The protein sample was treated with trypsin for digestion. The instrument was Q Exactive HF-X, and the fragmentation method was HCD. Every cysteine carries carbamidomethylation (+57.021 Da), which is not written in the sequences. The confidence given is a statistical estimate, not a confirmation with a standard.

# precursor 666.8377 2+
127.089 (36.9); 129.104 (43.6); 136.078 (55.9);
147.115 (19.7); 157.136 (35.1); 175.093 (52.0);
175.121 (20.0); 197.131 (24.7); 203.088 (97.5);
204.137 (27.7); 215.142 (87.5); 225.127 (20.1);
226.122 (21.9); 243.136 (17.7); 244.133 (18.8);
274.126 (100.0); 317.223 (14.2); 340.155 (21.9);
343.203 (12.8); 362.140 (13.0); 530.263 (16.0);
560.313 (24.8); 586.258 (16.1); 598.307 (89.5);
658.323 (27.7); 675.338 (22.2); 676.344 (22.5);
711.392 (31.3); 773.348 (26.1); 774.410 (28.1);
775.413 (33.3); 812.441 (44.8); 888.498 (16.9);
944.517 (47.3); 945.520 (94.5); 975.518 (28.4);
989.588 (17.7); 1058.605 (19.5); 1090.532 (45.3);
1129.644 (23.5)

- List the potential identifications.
  EIDYTLPYYR
Probability: 0.99

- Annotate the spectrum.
  136.078  immonium Y
175.121  y1
215.142  a2
225.127  b2-H2O
243.136  b2
340.155  b3-H2O
598.307  y4
658.323  precursor-NH3^2+
711.392  y5
812.441  y6
1090.532  y8
Apparently also in the isolation window: AMAIGLVDGNEIK, 2+, precursor 665.87. Ions: y1 147.115, b2 203.088, b3 274.126, y5 560.313, y6 675.338, y7 774.410, y9 944.517